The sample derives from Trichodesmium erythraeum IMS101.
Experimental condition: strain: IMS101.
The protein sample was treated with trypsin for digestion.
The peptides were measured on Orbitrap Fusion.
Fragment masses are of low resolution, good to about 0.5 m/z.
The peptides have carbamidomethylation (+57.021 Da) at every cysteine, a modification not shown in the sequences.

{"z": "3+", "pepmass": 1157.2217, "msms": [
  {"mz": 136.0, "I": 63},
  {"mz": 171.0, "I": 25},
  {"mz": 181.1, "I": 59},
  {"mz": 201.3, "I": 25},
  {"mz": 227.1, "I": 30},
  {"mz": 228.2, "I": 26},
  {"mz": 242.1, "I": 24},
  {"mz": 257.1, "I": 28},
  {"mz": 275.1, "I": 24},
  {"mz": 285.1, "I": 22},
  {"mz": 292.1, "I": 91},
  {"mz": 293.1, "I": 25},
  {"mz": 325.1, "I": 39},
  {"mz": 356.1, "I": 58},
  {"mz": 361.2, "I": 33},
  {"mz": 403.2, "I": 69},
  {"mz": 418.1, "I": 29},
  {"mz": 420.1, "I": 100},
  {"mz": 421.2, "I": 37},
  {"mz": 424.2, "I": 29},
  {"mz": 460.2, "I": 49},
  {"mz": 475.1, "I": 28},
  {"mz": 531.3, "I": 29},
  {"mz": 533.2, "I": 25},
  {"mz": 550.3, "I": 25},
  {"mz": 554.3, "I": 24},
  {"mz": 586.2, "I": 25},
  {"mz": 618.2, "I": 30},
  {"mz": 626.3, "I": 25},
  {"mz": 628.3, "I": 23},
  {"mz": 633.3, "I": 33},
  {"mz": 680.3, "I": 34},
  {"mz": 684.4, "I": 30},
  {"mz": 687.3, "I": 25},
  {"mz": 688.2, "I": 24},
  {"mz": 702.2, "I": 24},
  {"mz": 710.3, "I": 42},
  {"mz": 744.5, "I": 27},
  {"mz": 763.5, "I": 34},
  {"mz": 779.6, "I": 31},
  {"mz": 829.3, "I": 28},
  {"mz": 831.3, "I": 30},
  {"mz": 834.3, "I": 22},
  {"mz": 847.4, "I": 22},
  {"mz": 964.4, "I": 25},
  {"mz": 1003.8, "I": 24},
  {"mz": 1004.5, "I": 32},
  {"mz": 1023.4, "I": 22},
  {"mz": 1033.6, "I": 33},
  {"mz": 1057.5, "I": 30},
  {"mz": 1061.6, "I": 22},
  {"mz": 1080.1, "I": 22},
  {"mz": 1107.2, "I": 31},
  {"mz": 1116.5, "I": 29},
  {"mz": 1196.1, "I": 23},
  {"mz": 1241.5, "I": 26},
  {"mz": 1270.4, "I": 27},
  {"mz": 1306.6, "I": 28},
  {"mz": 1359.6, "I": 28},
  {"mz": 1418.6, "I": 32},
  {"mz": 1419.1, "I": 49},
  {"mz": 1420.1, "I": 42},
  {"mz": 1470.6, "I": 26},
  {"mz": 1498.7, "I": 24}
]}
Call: YQQITPEEFTINPDRPEDYEQLMTAVVDK (90%)
Modified residues: none
Elemental formula: C153H233N37O53S
Precursor error: +1.1 ppm
Backbone bonds with an ion: 11 of 28
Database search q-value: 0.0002
Species: Trichodesmium erythraeum
Neutral mass: 3468.643 Da
Ions assigned:
136.0 immonium Y
181.1 y3 2+
275.1 b2-NH3
292.1 b2
361.2 y3
420.1 b3
421.2 b3 13C
460.2 y4
531.3 y5
533.2 b4
763.5 y7
1003.8 y17 2+
1004.5 y9
1116.5 y10-NH3
1241.5 y21 2+
1419.1 y24 2+
1470.6 b24 2+